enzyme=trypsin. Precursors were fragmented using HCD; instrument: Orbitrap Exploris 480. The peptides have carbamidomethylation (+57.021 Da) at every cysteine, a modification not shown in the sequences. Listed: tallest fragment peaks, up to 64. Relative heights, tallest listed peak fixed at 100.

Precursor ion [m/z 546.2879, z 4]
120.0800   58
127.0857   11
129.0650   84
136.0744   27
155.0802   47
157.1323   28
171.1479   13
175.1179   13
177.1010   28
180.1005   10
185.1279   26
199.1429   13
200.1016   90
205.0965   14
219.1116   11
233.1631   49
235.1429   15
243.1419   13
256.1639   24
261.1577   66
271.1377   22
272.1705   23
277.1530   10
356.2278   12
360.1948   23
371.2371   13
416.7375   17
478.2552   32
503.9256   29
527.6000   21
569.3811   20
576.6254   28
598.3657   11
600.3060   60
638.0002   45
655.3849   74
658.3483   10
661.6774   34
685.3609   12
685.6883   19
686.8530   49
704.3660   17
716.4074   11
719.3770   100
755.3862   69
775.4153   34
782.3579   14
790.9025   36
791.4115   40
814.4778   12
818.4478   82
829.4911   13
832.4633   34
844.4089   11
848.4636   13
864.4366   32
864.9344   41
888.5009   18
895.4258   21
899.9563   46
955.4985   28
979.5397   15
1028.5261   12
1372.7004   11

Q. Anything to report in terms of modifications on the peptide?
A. The answer is no.

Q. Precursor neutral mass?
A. M = (m/z − 1.00728) × 4 = 2181.122 Da.

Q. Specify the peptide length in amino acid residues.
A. Residues: 21.

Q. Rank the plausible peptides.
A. AGAALAFAHGFNVHYGQVVPR
Conf.: almost certain
Alternative assignments: nothing close

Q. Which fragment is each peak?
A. y(1) 175.1179, y(2) 272.1705, y(3) 371.2371, y(5) 598.3657, y(6) 655.3849, y(7) 818.4478, y(8) 955.4985, y(8)++ 478.2552, y(11)++ 658.3483, y(12) 1372.7004, y(12)++ 686.8530, y(13)++ 755.3862, y(13)+++ 503.9256, y(14)++ 790.9025, y(14)+++ 527.6000, y(15)++ 864.4366, y(15)+++ 576.6254, y(16)++ 899.9563, y(16)+++ 600.3060, y(17)+++ 638.0002, y(18)+++ 661.6774, y(19)+++ 685.3609, y(20)+++ 704.3660, b(2) 129.0650, b(3) 200.1016, b(4) 271.1377, a(4) 243.1419, internal AL-CO 157.1323, internal VV-CO 171.1479, internal GF-CO 177.1010, internal AL 185.1279, internal VV 199.1429, internal GF 205.0965, internal AF 219.1116, internal AAL 256.1639, imm F 120.0800, imm Y 136.0744, y(14)++ M+1 791.4115, y(15)++ M+1 864.9344

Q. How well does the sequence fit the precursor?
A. We calculate m/z 546.2881, so the error is -0.3 ppm.

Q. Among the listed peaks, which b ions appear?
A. b2, b3 and b4.